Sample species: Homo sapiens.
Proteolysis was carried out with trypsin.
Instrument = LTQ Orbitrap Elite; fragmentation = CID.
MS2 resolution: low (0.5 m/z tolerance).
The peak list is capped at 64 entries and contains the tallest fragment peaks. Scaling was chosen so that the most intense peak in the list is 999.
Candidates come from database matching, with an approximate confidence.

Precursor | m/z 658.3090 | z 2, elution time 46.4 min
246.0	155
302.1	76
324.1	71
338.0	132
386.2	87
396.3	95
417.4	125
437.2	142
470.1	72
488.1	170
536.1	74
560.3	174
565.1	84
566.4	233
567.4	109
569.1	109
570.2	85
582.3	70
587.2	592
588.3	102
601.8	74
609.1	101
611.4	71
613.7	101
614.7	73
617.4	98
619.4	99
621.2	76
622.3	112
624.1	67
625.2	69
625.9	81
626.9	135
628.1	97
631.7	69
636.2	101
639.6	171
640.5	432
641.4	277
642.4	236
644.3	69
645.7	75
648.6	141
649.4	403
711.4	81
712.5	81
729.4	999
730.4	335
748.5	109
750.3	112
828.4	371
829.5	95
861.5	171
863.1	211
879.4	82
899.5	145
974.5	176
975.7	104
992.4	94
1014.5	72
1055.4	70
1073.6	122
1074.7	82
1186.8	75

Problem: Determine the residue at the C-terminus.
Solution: Lysine (K)

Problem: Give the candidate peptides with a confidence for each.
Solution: DADDAVYELNGK(+6.02)
Reliability: 99%
Alternative assignments: n/a

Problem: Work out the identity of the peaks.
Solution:
- 302.1: b3
- 324.1: y3
- 437.2: y4
- 470.1: b5-H2O
- 488.1: b5
- 566.4: y5
- 567.4: y5 13C
- 569.1: b6-H2O
- 587.2: b6
- 588.3: b6 13C
- 649.4: prec-H2O²⁺
- 711.4: y6-H2O
- 729.4: y6
- 730.4: y6 13C
- 750.3: b7
- 828.4: y7
- 829.5: y7 13C
- 879.4: b8
- 899.5: y8
- 992.4: b9
- 1014.5: y9

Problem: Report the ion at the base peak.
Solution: The ion y6 gives the peak at m/z 729.4; it corresponds to the last 6 residues (YELNGK), charge 1+.

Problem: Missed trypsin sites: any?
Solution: Count: 0.

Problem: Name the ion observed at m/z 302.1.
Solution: Identity of m/z 302.1: b3 - the first 3 residues (DAD), charge 1+.

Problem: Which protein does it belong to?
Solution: Serine/arginine-rich splicing factor 4 (SRSF4, Q08170), residues 47 to 58; the same sequence is also encoded elsewhere (other genes: 1).